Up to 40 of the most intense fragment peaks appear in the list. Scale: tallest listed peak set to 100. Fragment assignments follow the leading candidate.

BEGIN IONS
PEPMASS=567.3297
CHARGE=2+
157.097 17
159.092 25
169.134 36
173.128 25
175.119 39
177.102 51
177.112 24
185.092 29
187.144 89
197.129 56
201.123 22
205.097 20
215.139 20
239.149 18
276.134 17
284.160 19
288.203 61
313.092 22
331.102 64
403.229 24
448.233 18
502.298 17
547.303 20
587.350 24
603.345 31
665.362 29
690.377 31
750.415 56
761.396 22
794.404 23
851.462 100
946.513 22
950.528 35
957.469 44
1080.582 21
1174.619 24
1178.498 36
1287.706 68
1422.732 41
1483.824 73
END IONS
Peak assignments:
| m/z | ion |
|---|---|
| 175.119 | y1+ +R |
| 288.203 | y2+ +L |
| 403.229 | y3+ +D |
| 603.345 | y5+ +LS |
Rank 1: AFRRLSDLR
Probability correct: 0.45
Other contenders: RFARSLDLR 0.40
More than one peptide fits the precursor and some of the fragments.
Precursor neutral mass: 1132.645 Da

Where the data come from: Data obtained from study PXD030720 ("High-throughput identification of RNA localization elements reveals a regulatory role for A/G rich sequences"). The sample was obtained from Mus musculus. The sample: material: RNA pull-down eluate from differentiated neuronal cell lysate; extract: desthiobiotinylated RNA affinity purification. The enzyme used for digestion was trypsin. The measurements were made on Q Exactive HF. Fragment peaks have been charge-reduced to 1+ wherever their charge could be determined.